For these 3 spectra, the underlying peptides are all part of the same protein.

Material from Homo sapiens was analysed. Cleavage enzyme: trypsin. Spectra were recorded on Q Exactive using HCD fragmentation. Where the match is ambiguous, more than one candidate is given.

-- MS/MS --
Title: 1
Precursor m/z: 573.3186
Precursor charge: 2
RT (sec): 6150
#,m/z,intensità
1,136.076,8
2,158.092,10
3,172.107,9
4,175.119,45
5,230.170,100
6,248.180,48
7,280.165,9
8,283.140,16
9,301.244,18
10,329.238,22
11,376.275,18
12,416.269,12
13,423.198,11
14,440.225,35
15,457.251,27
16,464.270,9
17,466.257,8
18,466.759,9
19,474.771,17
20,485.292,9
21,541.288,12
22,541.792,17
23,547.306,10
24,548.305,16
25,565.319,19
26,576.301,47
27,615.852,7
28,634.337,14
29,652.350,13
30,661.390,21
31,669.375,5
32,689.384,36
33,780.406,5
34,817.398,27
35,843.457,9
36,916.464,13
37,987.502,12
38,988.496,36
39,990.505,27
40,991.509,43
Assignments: y1 175.12 | y4 457.25 | y7 817.40 | b1 329.24 | b2 416.27 | b3 576.30 | b4 689.38 | b6 843.46 | y1-17 158.09 | y4-17 440.23 | a1 301.24 | a3 548.31 | a4 661.39 | internal-PGQ 283.14 | cleaved tag 230.17
Best match: (+229.16)-VSC(+57.02)LPGQR
Assignment confidence: 99%

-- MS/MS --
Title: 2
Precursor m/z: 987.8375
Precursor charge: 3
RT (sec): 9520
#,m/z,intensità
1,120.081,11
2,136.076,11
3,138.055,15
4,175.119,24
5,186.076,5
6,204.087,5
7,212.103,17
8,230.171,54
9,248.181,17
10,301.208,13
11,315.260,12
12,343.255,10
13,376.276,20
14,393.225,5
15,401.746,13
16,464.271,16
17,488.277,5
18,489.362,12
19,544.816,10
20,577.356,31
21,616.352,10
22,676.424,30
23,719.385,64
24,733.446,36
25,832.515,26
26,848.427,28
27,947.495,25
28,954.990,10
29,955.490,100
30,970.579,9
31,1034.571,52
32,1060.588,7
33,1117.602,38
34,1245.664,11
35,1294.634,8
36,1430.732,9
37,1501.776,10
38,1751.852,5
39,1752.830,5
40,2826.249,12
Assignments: y1 175.12 | y3 393.23 | y6 719.39 | y7 848.43 | y8 947.50 | y9 1060.59 | y10 1117.60 | y13 1430.73 | y14 1501.78 | b1 301.21 | b2 464.27 | b3 577.36 | b4 676.42 | b5 733.45 | b6 832.52 | b8 1034.57 | b10 1245.66 | y18-18^2+ 955.49 | internal-PN 212.10 | imm F 120.08 | imm Y 136.08 | cleaved tag 230.17
Best match: (+229.16)-AYLVGVSDPNSQAGQQGLVEPTQFAR
Assignment confidence: 90%

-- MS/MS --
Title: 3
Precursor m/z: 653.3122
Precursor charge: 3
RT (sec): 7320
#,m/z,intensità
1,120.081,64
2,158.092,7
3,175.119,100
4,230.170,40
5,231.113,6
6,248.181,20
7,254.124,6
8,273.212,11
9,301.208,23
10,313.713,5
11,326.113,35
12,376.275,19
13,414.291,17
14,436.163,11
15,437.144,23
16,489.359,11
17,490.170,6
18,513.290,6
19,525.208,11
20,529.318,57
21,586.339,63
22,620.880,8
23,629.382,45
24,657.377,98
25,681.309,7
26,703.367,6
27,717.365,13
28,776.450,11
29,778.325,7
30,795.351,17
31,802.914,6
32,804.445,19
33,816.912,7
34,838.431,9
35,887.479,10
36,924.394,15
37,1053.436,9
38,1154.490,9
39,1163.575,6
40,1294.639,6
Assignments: y1 175.12 | y2 326.11 | y4 525.21 | y5 681.31 | y6 795.35 | y7 924.39 | y8 1053.44 | y9 1154.49 | b1 301.21 | b2 414.29 | b3 529.32 | b4 586.34 | b5 657.38 | b6 804.45 | b9 1163.58 | b11^2+ 717.37 | b13^2+ 816.91 | y1-17 158.09 | y3-18 436.16 | y3-17 437.14 | y6-17 778.33 | b7-18 887.48 | a1 273.21 | a5 629.38 | a6 776.45 | imm F 120.08 | cleaved tag 230.17
Best match: (+229.16)-ALDGAFTEENRAQC(+47.98)R
Assignment confidence: 90%

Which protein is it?
Talin-1 (TLN1, Q9Y490).